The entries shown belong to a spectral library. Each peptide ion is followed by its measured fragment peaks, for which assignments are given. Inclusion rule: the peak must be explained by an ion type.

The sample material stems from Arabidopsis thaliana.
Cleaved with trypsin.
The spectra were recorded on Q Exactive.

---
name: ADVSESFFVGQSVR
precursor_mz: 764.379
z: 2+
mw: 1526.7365
peakList:
  546.304: 475  # y5
  645.371: 266  # y6
  792.447: 626  # y7
  939.506: 480  # y8
  1026.542: 999  # y9
  1155.578: 429  # y10
  1242.616: 871  # y11
Reliability: secure

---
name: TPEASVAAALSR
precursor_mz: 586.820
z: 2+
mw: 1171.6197
peakList:
  517.314: 293  # y5
  527.290: 140  # y11-H2O^2
  536.295: 560  # y11^2
  687.420: 368  # y7
  774.453: 945  # y8
  845.490: 999  # y9
  974.533: 929  # y10
Reliability: secure